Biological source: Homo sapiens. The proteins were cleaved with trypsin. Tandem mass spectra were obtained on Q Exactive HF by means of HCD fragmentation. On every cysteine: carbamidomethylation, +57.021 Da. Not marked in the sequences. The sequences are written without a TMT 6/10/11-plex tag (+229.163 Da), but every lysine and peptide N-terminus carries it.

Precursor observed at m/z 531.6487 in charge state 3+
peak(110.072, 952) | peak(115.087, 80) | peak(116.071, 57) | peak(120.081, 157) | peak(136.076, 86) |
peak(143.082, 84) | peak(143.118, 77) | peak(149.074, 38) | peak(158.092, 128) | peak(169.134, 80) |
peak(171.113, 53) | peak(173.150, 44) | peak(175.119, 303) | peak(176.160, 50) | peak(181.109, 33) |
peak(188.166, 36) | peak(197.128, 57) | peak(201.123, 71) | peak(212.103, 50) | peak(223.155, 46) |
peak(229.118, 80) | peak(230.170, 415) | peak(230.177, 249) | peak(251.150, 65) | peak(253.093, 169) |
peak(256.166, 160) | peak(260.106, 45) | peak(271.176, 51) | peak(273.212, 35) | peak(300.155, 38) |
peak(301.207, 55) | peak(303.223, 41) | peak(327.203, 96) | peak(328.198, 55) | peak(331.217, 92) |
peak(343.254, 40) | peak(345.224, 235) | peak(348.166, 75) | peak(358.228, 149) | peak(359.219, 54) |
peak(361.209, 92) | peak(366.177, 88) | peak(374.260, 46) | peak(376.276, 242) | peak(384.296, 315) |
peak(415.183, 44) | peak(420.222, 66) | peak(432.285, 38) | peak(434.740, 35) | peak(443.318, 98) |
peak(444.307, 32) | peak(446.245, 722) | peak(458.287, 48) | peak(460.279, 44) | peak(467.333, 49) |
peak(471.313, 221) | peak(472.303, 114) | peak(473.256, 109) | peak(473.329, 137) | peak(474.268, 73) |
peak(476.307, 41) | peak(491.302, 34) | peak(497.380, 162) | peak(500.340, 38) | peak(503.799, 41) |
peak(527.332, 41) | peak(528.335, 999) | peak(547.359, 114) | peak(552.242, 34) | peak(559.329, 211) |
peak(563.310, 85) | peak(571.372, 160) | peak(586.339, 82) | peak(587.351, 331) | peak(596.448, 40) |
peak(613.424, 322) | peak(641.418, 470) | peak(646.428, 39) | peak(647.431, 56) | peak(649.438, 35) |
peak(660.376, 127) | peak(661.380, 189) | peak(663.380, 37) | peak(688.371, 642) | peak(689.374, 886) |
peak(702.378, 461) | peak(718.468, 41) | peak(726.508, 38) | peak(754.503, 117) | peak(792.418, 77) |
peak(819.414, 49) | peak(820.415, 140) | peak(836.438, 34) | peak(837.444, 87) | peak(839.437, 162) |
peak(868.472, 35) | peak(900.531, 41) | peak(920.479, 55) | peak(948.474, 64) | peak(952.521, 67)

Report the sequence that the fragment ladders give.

The precursor appears at m/z 531.6487 with charge 3+; its neutral mass is 1591.924 Da.

Beginning at water plus a proton (19.018), read the y ions from the C-terminus:
y1 175.119: +156.101 = R
y3 345.224: +170.105 = tentatively A + V, or G + L/I, order unknown
y4 474.268: +129.044 = E
y5 587.351: +113.083 = L/I
y6 702.378: +115.027 = D
y7 839.437: +137.059 = H
y8 952.521: +113.084 = L/I
Between the last y ion and the whole peptide (MH+): 640.41 = an unassigned stretch

b ions read from the N-terminal end; the starting point is a proton (1.007):
b1 301.207: +300.200 = A with the terminal +229.16
b2 358.228: +57.021 = G
b3 471.313: +113.085 = L/I
b4 528.335: +57.022 = G
b5 641.418: +113.083 = L/I
b6 754.503: +113.085 = L/I

So far the sequence reads AGLGLLHDLE[170.105 Da]R, with masses in place of the unread parts. Read L as L or I.

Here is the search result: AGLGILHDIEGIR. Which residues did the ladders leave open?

- GI: calculated 170.106, observed 170.105
The peptide's calculated mass is 1591.925 Da.

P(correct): 99%
Assigned peaks: y1 = 175.119; y3 = 345.224; y4 = 474.268; y5 = 587.351; y6 = 702.378; y7 = 839.437; y7(2+) = 420.222; y8 = 952.521; b1 = 301.207; b2 = 358.228; b3 = 471.313; b4 = 528.335; b5 = 641.418; b6 = 754.503; b8(2+) = 503.799; y1-NH3 = 158.092; y2-NH3 = 271.176; y3-NH3 = 328.198; a1 = 273.212; a3 = 443.318; a4 = 500.340; a5 = 613.424; a6 = 726.508; int(IEG) = 300.155; int(LHD) = 366.177; int(DIEG) = 415.183; H immonium = 110.072; tag ion = 230.170